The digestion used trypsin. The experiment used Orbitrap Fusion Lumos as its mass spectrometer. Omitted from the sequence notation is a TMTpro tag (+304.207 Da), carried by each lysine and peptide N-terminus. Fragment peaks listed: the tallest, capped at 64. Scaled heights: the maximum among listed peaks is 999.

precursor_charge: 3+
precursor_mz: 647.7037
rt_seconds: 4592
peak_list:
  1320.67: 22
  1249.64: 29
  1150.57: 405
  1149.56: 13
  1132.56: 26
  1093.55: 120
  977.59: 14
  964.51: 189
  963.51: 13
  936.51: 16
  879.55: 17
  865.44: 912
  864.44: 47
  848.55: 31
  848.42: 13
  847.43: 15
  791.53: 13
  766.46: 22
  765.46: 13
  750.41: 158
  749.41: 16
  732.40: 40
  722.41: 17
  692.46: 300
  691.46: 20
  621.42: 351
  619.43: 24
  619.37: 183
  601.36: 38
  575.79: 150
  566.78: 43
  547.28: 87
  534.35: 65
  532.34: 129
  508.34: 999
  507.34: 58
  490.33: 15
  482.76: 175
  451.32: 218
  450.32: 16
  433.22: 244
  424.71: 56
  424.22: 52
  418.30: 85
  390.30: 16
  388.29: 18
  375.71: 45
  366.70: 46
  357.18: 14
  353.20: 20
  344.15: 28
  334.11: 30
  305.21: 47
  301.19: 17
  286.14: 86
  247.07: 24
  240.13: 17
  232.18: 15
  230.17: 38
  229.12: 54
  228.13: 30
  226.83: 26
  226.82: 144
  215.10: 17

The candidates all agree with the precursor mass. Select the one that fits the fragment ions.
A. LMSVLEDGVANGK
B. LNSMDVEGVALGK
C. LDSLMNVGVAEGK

The peptide is LNSMDVEGVALGK (B).

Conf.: 0.99
Interpreted peaks:
mz,ion
451.32,y1
508.34,y2
621.42,y3
692.46,y4
791.53,y5
848.55,y6
977.59,y7
418.30,b1
532.34,b2
619.37,b3
750.41,b4
865.44,b5
964.51,b6
1093.55,b7
1150.57,b8
1249.64,b9
1320.67,b10
490.33,y2-H2O
601.36,b3-H2O
732.40,b4-H2O
847.43,b5-H2O
848.42,b5-NH3
1132.56,b8-H2O
390.30,a1
936.51,a6
215.10,DV internal
228.13,GVA internal
229.12,VE internal
247.07,MD internal
286.14,VEG internal
334.11,SMD internal
344.15,DVE internal
357.18,EGVA internal
305.21,whole tag